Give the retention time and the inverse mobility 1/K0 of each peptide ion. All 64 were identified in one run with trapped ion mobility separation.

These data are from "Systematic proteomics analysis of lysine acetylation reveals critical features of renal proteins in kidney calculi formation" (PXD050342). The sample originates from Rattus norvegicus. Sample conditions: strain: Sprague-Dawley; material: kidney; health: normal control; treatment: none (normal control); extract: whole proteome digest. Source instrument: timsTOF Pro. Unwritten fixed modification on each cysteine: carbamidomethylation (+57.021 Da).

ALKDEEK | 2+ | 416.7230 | 6.1 min | 0.798
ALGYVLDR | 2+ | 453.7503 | 36.3 min | 0.830
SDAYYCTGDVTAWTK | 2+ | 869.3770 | 48.3 min | 1.103
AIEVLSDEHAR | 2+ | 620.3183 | 21.2 min | 0.957
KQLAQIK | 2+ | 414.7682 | 8.1 min | 0.813
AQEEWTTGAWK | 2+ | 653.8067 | 38.5 min | 0.947
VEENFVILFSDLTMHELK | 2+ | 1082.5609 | 82.9 min | 1.322
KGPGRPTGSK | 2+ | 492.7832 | 4.2 min | 0.823
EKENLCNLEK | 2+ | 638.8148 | 12.8 min | 0.954
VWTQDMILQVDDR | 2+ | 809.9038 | 65.3 min | 1.068
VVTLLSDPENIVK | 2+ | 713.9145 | 64.3 min | 1.075
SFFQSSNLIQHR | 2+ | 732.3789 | 41.7 min | 1.061
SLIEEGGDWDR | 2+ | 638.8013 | 40.3 min | 0.942
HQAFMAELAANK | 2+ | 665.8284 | 32.0 min | 0.994
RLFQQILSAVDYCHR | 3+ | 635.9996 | 61.1 min | 0.905
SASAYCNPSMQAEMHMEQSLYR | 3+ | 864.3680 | 50.8 min | 1.009
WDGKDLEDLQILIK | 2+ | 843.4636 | 77.7 min | 1.180
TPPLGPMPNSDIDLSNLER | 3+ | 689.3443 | 55.8 min | 0.883
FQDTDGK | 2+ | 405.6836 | 7.0 min | 0.767
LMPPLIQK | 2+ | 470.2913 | 44.9 min | 0.825
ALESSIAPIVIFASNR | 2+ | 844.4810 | 79.6 min | 1.192
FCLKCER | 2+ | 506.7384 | 13.6 min | 0.884
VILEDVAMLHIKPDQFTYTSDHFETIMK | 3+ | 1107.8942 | 77.8 min | 1.180
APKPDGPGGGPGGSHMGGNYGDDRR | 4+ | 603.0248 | 8.6 min | 0.944
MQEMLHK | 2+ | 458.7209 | 9.9 min | 0.810
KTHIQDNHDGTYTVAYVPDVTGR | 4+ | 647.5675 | 34.6 min | 0.884
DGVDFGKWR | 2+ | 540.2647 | 37.8 min | 0.902
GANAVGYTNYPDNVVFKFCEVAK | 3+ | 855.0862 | 67.8 min | 0.982
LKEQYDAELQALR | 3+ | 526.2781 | 38.7 min | 0.871
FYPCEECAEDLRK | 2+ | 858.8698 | 26.3 min | 1.087
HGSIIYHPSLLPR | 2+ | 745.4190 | 36.7 min | 1.084
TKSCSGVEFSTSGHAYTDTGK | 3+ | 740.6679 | 17.0 min | 1.026
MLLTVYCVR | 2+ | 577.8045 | 56.9 min | 0.927
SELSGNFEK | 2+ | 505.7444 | 17.7 min | 0.850
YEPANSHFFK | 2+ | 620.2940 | 23.7 min | 0.949
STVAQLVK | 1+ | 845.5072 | 22.8 min | 1.200
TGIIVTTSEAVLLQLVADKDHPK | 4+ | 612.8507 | 79.2 min | 0.884
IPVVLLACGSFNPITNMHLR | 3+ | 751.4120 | 79.6 min | 1.002
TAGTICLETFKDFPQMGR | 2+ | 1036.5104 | 67.1 min | 1.237
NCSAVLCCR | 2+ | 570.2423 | 14.6 min | 0.888
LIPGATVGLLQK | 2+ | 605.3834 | 56.2 min | 0.963
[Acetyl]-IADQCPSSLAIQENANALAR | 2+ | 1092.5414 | 56.4 min | 1.251
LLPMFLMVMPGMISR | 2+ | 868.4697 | 87.1 min | 1.097
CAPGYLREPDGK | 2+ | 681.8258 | 14.9 min | 0.986
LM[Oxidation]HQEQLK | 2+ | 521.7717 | 7.6 min | 0.899
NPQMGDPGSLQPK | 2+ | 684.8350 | 24.2 min | 0.980
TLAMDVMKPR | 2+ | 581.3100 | 32.4 min | 0.963
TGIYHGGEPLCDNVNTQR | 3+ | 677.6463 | 26.8 min | 0.876
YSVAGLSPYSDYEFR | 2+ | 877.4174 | 63.0 min | 1.136
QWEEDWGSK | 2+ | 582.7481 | 31.0 min | 0.891
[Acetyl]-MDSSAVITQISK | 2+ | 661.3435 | 62.8 min | 1.045
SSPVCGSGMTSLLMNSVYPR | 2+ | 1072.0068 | 76.9 min | 1.225
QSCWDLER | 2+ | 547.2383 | 28.4 min | 0.900
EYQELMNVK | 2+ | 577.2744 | 33.0 min | 0.937
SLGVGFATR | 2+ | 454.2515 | 34.6 min | 0.820
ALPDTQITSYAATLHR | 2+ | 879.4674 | 51.5 min | 1.186
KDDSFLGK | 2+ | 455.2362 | 13.8 min | 0.812
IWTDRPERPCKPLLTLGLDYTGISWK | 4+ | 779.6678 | 73.6 min | 1.009
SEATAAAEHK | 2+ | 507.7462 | 6.3 min | 0.898
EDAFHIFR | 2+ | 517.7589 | 44.8 min | 0.867
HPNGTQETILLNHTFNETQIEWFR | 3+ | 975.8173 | 72.3 min | 1.138
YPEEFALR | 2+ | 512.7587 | 41.8 min | 0.865
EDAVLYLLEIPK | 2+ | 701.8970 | 80.6 min | 1.053
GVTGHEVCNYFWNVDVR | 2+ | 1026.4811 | 59.5 min | 1.223